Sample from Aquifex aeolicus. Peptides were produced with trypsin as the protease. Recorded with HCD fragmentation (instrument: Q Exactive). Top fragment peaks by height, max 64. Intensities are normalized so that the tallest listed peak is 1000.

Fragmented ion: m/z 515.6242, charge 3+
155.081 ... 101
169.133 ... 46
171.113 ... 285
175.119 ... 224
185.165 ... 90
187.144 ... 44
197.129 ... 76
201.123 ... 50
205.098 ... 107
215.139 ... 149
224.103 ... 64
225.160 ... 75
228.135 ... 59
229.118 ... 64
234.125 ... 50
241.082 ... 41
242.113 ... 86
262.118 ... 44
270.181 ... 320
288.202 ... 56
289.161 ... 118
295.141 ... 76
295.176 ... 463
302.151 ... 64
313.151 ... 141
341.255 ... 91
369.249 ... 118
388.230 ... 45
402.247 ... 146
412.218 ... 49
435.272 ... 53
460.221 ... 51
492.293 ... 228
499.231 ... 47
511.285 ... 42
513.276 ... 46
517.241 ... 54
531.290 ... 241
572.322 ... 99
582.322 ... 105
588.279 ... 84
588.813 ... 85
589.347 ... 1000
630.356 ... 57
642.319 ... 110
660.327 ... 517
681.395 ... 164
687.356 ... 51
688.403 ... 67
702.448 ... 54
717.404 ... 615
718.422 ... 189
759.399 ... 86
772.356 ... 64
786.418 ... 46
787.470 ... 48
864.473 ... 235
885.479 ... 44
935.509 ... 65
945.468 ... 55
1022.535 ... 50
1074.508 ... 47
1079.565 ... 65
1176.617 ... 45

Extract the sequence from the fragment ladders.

The precursor has m/z 515.6242 and charge 3+, which gives a neutral mass of 1543.851 Da.

The y ladder begins at 19.018 (water plus a proton) and is read from the C-terminus:
y1 175.119: +156.101 = R
y2 288.202: +113.083 = L/I
y3 435.272: +147.070 = F
y4 492.293: +57.021 = G
y5 589.347: +97.054 = P
y 717.404: +128.057 = maybe Q, or A + G; order not shown
y 864.473: +147.069 = F
y 935.509: +71.036 = A
y 1022.535: +87.026 = S
y 1079.565: +57.030 = G
y 1176.617: +97.052 = P
Intact peptide (MH+) less the final y ion: 368.24 = a gap, left open

The b-ion series, read from the N-terminus, with a start of 1.007 (one proton):
b2 171.113: +170.106 = maybe A + V, or G + L/I; order not shown
b3 270.181: +99.068 = V
b4 369.249: +99.068 = V
b 681.395: +312.146 = a gap, left open
b 885.479: +204.084 = maybe F + G; order not shown

The complement of y 717.404 lies 57.02 from b 885.479: G
The complement of y 589.347 lies 71.04 from b 885.479: A

Together the steps give [170.106]VVPGSAFGAPGFLR, with each open stretch written as its mass. Each L may be isoleucine.

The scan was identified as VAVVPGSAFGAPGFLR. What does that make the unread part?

VA weighs 170.106, for the gap of 170.106.
Total: 1543.851 Da calculated, 1543.851 Da from the precursor.

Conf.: secure, 99%
Fragment ions: 155.081 [internal PG], 169.133 [internal VP-CO], 171.113 [b2], 175.119 [y1], 197.129 [internal VP], 205.098 [internal FG], 224.103 [internal PGS-H2O], 242.113 [internal PGS], 270.181 [b3], 288.202 [y2], 295.176 [y5^2], 302.151 [internal PGF], 313.151 [internal PGSA], 341.255 [a4], 369.249 [b4], 435.272 [y3], 460.221 [internal PGSAF], 492.293 [y4], 517.241 [internal PGSAFG], 572.322 [y5-NH3], 588.813 [y12^2], 589.347 [y5], 681.395 [b8], 717.404 [y7], 864.473 [y8], 885.479 [b10], 935.509 [y9], 1022.535 [y10], 1079.565 [y11], 1176.617 [y12]
Probably mixed in: VLNFEDAVEEINR, 3+, precursor 516.59. Ions: 289.161 [y2], 402.247 [y3], 531.290 [y4], 660.327 [y5], 759.399 [y6], 945.468 [y8], 1074.508 [y9]